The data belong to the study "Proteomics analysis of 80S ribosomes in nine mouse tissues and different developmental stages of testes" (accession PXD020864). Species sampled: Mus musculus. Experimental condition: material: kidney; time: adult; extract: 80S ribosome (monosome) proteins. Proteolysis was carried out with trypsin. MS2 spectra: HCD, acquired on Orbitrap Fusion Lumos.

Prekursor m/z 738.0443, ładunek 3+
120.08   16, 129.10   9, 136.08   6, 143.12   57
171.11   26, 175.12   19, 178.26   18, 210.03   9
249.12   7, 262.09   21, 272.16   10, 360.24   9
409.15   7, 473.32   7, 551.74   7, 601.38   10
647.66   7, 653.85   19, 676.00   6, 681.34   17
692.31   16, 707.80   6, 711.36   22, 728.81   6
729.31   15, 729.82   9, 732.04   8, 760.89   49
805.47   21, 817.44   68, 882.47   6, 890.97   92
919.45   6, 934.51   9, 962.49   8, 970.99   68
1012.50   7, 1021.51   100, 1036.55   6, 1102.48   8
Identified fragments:
175.12	y1 +R
360.24	y3 +GK
473.32	y4 +I
601.38	y5 +Q
805.47	y7 +GF
934.51	y8 +E
653.85	y11(2+) +RDT
711.36	y12(2+) +D
760.89	y13(2+) +V
817.44	y14(2+) +L
890.97	y15(2+) +F
970.99	y16(2+) +C[+57.0215]
647.66	y16(3+)
1021.51	y17(2+) +T
681.34	y17(3+)
171.11	b2 +GI
272.16	b3 +T
882.47	y15-NH3(2+)
1012.50	y17-H2O(2+)
143.12	a2
732.04	prec-H2O(3+)
262.09	int(TC[+57.0215])
409.15	int(TC[+57.0215]F)
120.08	F immonium
What it could be:
1. GITC[+57.0215]FLVDRDTEGFQIGKR (confidence 0.99)
Modified residues: carbamidomethylation on C4
Elemental formula: C96H154N28O30S
Error: +0.2 ppm
Intensity explained: 82%
Backbone bonds with an ion: 13 of 18
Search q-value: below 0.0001
Protein match: Short/branched chain specific acyl-CoA dehydrogenase, mitochondrial (Acadsb, Q9DBL1)
Neutral mass: 2211.111 Da